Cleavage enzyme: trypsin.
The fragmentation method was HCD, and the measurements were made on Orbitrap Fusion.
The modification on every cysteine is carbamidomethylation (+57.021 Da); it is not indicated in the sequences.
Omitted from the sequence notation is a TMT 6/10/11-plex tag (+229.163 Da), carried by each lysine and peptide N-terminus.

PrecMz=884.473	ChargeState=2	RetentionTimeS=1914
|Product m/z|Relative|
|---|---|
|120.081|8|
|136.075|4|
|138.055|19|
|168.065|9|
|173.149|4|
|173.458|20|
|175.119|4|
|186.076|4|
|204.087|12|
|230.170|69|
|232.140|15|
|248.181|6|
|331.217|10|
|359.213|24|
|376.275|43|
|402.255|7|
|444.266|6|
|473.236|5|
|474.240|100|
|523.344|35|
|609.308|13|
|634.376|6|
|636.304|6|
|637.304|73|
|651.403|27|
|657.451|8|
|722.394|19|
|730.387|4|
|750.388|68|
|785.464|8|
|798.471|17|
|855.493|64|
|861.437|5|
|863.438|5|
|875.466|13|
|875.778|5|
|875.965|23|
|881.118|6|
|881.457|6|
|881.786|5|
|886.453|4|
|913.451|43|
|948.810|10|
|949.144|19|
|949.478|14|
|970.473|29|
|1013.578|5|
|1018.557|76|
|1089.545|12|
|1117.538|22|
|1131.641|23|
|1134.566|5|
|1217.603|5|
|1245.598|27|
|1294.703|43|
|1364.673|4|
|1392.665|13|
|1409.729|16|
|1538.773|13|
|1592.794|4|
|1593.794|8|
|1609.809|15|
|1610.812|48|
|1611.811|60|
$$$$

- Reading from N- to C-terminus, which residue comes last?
  Residue: lysine (K).

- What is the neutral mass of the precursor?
  The expression (m/z − 1.00728) × 2 evaluates to 1766.931 Da.

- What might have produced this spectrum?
  * EDYIYGFQFK: very high, 99%

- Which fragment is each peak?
  120.08 Imm-F, 136.08 Imm-Y, 230.17 intact tag, 331.22 a1, 359.21 b1, 376.28 y1, 474.24 b2, 523.34 y2, 609.31 a3, 634.38 y3-17, 637.30 b3, 651.40 y3, 722.39 a4, 750.39 b4, 798.47 y4, 855.49 y5, 875.47 precursor-18^2, 875.97 precursor-17^2, 913.45 b5, 970.47 b6, 1018.56 y6, 1089.55 a7, 1117.54 b7, 1131.64 y7, 1217.60 a8, 1245.60 b8, 1294.70 y8, 1364.67 a9, 1392.67 b9, 1409.73 y9

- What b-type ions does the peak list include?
  b1, b2, b3, b4, b5, b6, b7, b8 and b9.

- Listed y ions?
  y1, y2, y3, y4, y5, y6, y7, y8 and y9.

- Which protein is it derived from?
  Ecto-ADP-ribosyltransferase 3 (ART3, Q13508), residues 127 to 136.